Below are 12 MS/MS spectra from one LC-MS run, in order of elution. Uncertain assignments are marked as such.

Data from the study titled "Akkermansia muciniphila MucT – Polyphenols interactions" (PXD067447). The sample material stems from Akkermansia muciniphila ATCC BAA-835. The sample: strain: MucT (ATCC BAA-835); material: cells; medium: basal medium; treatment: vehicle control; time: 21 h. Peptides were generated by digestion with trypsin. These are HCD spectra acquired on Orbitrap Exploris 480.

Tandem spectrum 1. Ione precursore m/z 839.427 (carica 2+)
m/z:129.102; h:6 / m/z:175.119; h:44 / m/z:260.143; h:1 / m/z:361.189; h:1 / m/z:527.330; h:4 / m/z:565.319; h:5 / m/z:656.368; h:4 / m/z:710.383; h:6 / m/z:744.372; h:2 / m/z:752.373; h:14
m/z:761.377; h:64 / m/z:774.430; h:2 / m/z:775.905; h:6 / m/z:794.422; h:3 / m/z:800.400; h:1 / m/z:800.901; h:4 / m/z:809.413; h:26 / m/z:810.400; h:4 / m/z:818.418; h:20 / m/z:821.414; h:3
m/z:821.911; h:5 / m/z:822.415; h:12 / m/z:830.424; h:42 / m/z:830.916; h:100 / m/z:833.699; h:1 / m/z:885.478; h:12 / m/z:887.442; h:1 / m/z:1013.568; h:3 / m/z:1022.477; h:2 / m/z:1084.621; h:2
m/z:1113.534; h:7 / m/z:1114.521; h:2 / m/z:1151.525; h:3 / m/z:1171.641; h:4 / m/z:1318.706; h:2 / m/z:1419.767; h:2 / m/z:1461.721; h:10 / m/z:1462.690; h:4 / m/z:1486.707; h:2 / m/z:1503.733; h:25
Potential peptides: {"RLKEEQCPEAYRR": 0.99}
Peak annotations: y1 175.119; b4 527.330; y4 565.319; b5 656.368; b12++ 752.373; y12++ 761.377; parent-H2O++ 830.424; parent-NH3++ 830.916; b7 887.442; y8 1022.477; b9 1113.534; y9 1151.525; b12-NH3 1486.707; b12 1503.733
Likely also present: MKTFSAKPQEVERK, charge 2, m/z 839.95; its peaks: b2 260.143; b3 361.189; b7 794.422; y7 885.478; y8 1013.568; y10 1171.641; y11 1318.706

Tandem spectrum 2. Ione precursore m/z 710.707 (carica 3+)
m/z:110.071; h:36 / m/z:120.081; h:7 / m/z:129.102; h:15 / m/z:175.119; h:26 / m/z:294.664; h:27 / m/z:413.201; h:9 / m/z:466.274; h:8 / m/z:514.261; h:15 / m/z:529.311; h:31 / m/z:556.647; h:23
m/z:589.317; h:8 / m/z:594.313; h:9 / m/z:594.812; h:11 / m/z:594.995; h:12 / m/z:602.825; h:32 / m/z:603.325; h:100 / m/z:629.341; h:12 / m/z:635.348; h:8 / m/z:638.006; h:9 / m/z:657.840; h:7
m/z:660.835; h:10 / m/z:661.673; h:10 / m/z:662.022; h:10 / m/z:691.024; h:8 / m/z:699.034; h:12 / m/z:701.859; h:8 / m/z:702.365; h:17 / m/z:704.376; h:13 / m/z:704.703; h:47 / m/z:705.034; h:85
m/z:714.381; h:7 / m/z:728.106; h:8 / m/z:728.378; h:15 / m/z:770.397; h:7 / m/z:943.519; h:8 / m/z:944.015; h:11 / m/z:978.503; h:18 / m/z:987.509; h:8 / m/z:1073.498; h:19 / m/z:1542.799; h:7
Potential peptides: {"FAEDKNRPDLKLDEAGRR": 0.90}
Peak annotations: immonium F 120.081; y1 175.119; y5++ 294.664; y9++ 529.311; y11++ 635.348; y16+++ 638.006; b11++ 657.840; parent-H2O+++ 704.703; parent-NH3+++ 705.034; b12++ 714.381; b17++ 978.503; b9 1073.498; b13 1542.799

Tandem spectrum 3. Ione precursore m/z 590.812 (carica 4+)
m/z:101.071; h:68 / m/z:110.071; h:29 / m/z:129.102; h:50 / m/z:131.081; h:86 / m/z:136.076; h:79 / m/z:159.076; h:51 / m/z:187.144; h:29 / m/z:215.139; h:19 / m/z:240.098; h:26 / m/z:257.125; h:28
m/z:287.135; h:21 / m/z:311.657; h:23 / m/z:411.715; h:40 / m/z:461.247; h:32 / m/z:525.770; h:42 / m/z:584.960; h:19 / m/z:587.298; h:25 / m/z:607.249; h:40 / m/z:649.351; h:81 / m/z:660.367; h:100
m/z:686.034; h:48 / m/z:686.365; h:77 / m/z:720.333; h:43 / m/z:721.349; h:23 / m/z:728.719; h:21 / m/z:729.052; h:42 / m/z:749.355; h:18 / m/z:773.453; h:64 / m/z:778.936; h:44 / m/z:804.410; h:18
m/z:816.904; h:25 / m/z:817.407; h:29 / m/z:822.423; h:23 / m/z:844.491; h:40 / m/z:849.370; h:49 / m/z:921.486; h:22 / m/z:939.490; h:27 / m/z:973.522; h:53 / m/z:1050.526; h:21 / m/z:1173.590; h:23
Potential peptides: {"SAQQPAVRLEGESYALAGKAGEK": 0.90}
Peak annotations: immonium Q 101.071; y1-H2O 129.102; a2 131.081; immonium Y 136.076; b2 159.076; b3 287.135; y19+++ 649.351; y7 660.367; y8 773.453; y9 844.491; y19++ 973.522

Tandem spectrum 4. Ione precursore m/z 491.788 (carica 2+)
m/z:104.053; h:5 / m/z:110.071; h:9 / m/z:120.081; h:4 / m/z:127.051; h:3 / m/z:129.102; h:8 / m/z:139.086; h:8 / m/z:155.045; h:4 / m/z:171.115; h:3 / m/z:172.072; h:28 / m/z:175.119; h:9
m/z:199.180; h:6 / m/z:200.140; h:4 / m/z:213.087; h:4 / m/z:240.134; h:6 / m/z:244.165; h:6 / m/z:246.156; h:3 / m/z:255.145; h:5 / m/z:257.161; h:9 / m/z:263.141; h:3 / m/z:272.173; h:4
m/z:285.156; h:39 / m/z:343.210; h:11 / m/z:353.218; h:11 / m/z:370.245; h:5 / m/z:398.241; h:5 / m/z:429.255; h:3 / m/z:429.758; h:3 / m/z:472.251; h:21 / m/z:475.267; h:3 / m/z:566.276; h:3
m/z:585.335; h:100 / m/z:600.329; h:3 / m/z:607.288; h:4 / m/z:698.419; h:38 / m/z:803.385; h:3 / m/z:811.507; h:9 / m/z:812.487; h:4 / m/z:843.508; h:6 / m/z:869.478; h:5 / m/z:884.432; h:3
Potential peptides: {"GNLIIEAPR": 0.99}
Peak annotations: b2-NH3 155.045; b2 172.072; y1 175.119; y2-NH3 255.145; a3 257.161; y2 272.173; b3 285.156; y3 343.210; a4 370.245; b4 398.241; y4 472.251; y5 585.335; y6 698.419; y7 811.507

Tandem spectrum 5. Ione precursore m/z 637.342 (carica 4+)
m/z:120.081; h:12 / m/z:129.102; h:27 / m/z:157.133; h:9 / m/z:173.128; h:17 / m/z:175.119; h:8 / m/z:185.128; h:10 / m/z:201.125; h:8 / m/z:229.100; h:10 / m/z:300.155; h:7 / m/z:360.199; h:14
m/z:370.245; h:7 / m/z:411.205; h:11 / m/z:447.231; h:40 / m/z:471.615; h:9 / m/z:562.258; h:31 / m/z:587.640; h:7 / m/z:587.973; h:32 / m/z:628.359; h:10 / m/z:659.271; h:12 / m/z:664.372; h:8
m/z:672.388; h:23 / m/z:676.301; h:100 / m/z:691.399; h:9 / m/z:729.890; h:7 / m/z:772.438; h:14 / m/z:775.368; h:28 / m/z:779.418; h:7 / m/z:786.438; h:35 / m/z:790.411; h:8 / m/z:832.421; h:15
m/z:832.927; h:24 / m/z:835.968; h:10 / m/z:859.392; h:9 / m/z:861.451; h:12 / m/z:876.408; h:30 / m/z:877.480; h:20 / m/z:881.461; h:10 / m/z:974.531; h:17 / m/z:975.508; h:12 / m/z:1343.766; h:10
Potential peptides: {"IADAQKYALKAGIPMVTVNDSGGAR": 0.99}
Peak annotations: a2 157.133; internal VT-CO 173.128; y1 175.119; b2 185.128; internal VT 201.125; internal PM 229.100; b3 300.155; y4 360.199; internal LKAG 370.245; y5 447.231; y6 562.258; y7-NH3 659.271; b13++ 672.388; y7 676.301; y8 775.368; b15++ 786.438; b7 790.411; b16++ 835.968; y9-NH3 859.392; b8 861.451; y9 876.408; b17-H2O++ 877.480; b9 974.531; b13 1343.766

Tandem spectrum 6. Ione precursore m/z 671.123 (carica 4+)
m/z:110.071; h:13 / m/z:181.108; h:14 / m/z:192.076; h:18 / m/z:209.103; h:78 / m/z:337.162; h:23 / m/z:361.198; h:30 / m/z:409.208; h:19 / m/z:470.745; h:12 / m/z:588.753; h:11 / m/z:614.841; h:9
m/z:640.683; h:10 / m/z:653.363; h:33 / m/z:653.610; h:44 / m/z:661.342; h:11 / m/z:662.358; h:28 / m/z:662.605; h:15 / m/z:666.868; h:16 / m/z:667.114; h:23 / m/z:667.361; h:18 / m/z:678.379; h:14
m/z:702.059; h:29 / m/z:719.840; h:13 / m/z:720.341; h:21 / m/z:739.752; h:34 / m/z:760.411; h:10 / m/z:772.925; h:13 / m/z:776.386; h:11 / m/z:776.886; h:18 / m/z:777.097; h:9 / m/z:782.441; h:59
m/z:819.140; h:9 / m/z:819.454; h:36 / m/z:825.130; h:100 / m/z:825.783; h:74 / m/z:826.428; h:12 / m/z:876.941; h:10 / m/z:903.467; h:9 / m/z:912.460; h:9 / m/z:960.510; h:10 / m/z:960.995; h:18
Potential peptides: {"AHQQLALVRMPQGRPARIPAEWR": 0.80}
Peak annotations: immonium H 110.071; a2 181.108; b2 209.103; b3 337.162; y2 361.198; b11-NH3++ 614.841; y16+++ 640.683; y22++++ 653.363; y22++++ M+1 653.610; parent-NH3++++ 666.868; parent-NH3++++ M+1 667.114; parent-NH3++++ M+2 667.361; y17+++ 678.379; y18+++ 702.059; y19+++ 739.752; y20+++ 782.441; y21+++ 825.130; y16++ 960.510

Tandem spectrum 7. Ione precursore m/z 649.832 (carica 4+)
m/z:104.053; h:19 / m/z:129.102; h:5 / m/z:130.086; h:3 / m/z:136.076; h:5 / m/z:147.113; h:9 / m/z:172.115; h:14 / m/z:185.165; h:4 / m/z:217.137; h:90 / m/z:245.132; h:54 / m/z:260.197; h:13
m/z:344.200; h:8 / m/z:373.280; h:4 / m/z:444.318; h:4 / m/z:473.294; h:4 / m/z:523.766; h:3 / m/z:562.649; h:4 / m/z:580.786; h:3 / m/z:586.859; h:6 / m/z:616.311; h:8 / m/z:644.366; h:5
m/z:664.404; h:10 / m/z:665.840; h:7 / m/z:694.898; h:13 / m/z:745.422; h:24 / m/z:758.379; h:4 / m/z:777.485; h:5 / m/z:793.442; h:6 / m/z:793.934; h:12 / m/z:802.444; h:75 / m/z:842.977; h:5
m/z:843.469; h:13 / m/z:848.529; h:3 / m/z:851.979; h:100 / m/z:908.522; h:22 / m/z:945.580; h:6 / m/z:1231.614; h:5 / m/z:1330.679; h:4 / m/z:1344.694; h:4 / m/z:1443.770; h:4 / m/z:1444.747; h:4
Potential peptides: {"KVQGGFVDFDTAIATPDAMTEVRK": 0.50}
Peak annotations: immonium M 104.053; y1-H2O 129.102; y1-NH3 130.086; y1 147.113; y9++ 523.766
Likely also present: MLVNTTDRAPALGYAILK, charge 3, m/z 649.70; its peaks: b2 245.132; y2 260.197; b3 344.200; y3 373.280; y4 444.318; y6 664.404; y7 777.485; y8 848.529; y9 945.580

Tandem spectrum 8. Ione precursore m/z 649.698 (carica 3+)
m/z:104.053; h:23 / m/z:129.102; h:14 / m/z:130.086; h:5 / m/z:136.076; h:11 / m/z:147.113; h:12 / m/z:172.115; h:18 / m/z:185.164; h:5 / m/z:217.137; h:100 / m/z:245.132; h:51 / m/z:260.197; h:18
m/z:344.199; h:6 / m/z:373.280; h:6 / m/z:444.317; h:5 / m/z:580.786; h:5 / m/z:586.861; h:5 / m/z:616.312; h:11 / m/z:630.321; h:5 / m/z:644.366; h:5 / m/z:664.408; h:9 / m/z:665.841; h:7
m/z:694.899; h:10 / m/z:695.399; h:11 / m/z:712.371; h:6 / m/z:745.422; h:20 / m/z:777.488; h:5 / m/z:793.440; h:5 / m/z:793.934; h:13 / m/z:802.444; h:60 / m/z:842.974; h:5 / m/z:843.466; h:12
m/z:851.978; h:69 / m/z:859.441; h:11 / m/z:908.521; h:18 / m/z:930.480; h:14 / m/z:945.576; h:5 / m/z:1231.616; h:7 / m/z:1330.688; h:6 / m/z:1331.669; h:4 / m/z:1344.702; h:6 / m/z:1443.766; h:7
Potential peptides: {"MLVNTTDRAPALGYAILK": 0.99}
Peak annotations: immonium M 104.053; y1-H2O 129.102; y1-NH3 130.086; immonium Y 136.076; y1 147.113; a2 217.137; b2 245.132; y2 260.197; b3 344.199; y3 373.280; y4 444.317; y11++ 586.861; y6 664.408; y13++ 694.899; y13++ M+1 695.399; y14++ 745.422; y7 777.488; y15-H2O++ 793.440; y15-NH3++ 793.934; y15++ 802.444; y16-H2O++ 842.974; y16-NH3++ 843.466; y16++ 851.978; y17++ 908.521; y9 945.576

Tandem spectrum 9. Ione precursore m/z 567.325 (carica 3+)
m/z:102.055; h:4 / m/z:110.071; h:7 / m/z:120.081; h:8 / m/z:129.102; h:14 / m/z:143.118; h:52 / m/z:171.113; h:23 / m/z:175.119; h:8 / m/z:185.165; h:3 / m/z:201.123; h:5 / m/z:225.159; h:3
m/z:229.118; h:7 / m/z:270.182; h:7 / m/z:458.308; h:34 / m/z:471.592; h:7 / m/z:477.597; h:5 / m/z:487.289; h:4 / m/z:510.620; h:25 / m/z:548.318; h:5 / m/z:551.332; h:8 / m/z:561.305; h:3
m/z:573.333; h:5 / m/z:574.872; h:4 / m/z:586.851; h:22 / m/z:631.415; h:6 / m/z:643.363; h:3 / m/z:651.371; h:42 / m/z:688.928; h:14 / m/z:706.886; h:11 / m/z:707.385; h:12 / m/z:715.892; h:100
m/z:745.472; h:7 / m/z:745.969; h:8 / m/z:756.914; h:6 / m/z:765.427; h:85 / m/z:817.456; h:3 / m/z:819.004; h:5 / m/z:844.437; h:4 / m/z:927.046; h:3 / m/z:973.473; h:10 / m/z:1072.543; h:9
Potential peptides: {"GLVEEAKRLMDLGIR": 0.99}
Peak annotations: immonium E 102.055; a2 143.118; b2 171.113; y1 175.119; internal VE-CO 201.123; internal VE 229.118; b3 270.182; y4 458.308; y12+++ 477.597; y8++ 487.289; y13+++ 510.620; y14+++ 548.318; y9++ 551.332; y5 573.333; y10++ 586.851; y11++ 651.371; b13++ 706.886; y12-NH3++ 707.385; y12++ 715.892; y13-NH3++ 756.914; y13++ 765.427; y7 817.456

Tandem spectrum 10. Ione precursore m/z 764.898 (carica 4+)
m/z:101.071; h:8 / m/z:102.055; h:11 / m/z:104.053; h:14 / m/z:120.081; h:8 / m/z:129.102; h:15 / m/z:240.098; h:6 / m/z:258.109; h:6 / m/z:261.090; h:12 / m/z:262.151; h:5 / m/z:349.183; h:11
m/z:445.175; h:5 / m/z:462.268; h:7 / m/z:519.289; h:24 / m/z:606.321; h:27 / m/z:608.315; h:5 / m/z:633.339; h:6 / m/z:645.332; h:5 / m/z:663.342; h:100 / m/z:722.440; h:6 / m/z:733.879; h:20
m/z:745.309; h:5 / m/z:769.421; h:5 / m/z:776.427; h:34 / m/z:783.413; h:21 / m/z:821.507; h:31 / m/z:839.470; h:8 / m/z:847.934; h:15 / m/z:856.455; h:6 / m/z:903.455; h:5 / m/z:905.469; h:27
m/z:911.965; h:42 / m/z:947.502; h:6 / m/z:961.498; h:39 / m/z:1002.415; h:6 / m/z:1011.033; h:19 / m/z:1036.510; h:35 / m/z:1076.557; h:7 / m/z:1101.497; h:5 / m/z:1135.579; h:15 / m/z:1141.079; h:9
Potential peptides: {"MKIVHLVPSMESGGVEQVVMELGSGLSSR": 0.98}
Peak annotations: immonium Q 101.071; immonium E 102.055; immonium M 104.053; internal EQ-H2O 240.098; internal EQ 258.109; internal ME 261.090; y2 262.151; y3 349.183; internal PSME 445.175; y4 462.268; y5 519.289; y6 606.321; b17+++ 608.315; b11++ 633.339; y7-H2O 645.332; y7 663.342; b6 722.440; b14++ 733.879; y8 776.427; b15++ 783.413; b7 821.507; b16++ 847.934; y9 905.469; b17++ 911.965; b18++ 961.498; b19++ 1011.033; y10 1036.510; b20++ 1076.557; y11 1135.579; b21++ 1141.079

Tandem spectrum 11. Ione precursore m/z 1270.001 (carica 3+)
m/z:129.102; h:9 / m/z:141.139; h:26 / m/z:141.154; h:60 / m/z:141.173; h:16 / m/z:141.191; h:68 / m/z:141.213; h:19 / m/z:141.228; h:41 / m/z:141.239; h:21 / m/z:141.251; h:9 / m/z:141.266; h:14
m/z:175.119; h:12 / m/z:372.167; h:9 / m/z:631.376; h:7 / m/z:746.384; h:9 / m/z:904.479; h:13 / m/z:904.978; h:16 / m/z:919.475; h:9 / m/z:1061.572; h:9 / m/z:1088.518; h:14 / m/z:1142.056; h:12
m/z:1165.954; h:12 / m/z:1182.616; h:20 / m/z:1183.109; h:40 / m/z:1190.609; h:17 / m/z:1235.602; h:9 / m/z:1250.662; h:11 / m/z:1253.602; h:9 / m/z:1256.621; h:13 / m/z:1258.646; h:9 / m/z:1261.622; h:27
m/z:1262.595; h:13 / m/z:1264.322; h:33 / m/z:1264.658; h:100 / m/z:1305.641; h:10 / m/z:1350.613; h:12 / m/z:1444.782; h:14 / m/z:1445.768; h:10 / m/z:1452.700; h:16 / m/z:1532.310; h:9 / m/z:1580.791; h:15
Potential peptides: {"LAERFESLLAKADAWVAEKGSRPMVFFANMGPLR": 0.60}
Peak annotations: y1 175.119; b6 746.384; y16++ 904.479; y16++ M+1 904.978; y21++ 1182.616; y21++ M+1 1183.109; parent-NH3+++ 1264.322; parent-NH3+++ M+1 1264.658; b13 1444.782
Likely also present: AWNLCDEKKFDEAMEVLTELR, charge 2, m/z 1270.61; its peaks: b3 372.167; y5 631.376; y9 1061.572; b9 1088.518; y10 1190.609; y11 1305.641; b11 1350.613; y12 1452.700

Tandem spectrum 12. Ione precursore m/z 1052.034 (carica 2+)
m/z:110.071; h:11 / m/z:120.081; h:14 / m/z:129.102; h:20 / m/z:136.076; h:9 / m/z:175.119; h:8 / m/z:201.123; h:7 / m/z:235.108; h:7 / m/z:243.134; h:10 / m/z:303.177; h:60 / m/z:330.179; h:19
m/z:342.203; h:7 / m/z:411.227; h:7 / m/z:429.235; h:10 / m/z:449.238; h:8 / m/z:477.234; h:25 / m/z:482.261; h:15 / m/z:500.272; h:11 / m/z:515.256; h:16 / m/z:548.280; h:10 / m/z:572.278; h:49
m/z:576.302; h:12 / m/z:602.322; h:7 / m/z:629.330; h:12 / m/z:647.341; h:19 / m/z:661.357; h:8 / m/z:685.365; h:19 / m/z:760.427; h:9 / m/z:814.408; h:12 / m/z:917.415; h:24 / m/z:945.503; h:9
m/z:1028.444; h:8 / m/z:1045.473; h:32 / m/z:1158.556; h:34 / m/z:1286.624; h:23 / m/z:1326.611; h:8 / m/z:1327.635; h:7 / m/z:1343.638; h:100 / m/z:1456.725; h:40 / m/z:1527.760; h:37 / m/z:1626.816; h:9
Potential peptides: {"FSLEVALGQLQCELGPDQR": 0.99}
Peak annotations: immonium F 120.081; y1 175.119; internal SL 201.123; b2 235.108; internal LE 243.134; y2 303.177; b3-H2O 330.179; internal LEV 342.203; internal SLEV 429.235; a4 449.238; b4 477.234; y4 515.256; y5 572.278; b5 576.302; b6-H2O 629.330; b6 647.341; y6 685.365; b7 760.427; y7 814.408; y8 917.415; b9 945.503; y9-NH3 1028.444; y9 1045.473; y10 1158.556; y11 1286.624; y12-NH3 1326.611; y12 1343.638; y13 1456.725; y14 1527.760; y15 1626.816